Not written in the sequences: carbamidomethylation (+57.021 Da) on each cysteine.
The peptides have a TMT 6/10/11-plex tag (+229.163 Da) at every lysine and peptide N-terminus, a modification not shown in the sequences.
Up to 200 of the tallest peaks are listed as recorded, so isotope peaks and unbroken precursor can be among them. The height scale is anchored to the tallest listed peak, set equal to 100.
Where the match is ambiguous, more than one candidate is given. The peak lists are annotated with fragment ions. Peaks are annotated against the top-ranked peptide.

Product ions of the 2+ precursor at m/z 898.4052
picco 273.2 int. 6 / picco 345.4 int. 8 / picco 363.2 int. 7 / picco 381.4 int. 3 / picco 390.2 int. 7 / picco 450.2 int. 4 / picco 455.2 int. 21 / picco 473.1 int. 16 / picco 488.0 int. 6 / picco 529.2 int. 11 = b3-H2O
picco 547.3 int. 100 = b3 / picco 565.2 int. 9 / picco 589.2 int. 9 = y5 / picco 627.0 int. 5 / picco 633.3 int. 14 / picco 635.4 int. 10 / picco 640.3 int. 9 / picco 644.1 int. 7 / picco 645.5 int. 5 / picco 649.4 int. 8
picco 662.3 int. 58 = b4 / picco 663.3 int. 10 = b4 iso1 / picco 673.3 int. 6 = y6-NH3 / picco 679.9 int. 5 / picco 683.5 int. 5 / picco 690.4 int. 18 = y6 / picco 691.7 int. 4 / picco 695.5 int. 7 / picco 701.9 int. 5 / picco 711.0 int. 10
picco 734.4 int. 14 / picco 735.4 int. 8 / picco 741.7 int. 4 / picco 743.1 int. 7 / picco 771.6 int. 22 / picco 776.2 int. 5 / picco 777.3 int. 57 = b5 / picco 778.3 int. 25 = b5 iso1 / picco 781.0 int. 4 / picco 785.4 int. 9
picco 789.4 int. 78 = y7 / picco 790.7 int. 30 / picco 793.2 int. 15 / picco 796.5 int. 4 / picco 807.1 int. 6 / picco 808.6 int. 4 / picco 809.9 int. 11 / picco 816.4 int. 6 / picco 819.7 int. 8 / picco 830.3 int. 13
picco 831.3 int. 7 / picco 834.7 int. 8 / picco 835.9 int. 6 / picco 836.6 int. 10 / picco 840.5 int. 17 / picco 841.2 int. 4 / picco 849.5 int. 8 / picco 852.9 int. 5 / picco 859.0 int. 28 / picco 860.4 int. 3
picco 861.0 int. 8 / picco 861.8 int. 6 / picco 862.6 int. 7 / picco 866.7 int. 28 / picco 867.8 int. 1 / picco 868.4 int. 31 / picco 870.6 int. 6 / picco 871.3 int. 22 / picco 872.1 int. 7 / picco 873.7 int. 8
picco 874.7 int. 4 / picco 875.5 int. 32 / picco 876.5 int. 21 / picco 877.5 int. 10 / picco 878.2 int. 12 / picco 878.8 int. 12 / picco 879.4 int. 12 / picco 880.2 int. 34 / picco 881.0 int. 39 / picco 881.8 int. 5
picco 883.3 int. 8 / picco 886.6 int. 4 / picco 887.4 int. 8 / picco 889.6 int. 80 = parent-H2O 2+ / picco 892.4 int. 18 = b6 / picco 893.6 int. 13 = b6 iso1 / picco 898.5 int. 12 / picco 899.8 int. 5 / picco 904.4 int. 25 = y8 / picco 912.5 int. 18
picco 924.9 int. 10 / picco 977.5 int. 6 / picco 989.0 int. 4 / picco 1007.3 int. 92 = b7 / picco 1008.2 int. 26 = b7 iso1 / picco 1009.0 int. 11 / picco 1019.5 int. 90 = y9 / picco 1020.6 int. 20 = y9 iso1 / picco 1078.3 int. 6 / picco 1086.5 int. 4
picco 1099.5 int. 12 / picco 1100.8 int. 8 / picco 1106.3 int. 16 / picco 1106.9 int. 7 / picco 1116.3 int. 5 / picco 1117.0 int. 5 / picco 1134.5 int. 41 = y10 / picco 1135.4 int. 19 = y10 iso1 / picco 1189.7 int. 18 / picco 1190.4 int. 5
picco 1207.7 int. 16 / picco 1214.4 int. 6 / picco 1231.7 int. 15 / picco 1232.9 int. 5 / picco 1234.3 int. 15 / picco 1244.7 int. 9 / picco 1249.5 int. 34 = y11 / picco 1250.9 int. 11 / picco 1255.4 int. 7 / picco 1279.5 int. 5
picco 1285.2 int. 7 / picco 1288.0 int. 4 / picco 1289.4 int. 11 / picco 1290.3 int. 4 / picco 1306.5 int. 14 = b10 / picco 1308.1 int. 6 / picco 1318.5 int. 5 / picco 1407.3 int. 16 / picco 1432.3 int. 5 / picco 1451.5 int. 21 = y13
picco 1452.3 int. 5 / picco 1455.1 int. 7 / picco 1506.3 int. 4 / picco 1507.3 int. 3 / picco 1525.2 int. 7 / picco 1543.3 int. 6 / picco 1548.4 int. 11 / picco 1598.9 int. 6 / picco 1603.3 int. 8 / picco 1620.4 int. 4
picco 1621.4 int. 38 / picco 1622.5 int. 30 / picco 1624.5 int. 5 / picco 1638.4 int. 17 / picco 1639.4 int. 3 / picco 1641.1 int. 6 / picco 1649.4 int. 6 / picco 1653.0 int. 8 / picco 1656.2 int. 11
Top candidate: DSDDDDDVTVTVDR
Assignment confidence: 0.99
Elemental formula: C68[13C]4H115N18[15N]O34; Calculated mass: 1794.7958 Da; Intensity explained: 41%; Bond coverage: 9 of 13; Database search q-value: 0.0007; Protein: Syntaxin-1A (Stx1a, O35526); Position in protein: 13-26; Taxon: Mus musculus

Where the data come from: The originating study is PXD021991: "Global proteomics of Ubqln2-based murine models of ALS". Species in the dataset: Homo sapiens and Mus musculus. Recorded for this sample: material: hippocampus; tmt channels: Ubqln2 knockout and wild type littermates mixed; method: TMT10-plex SPS-MS3, Orbitrap Fusion; fraction: 3. Digestion enzyme: trypsin. Method used for fragmentation: CID. Expect fragment mass errors of up to 0.5 m/z.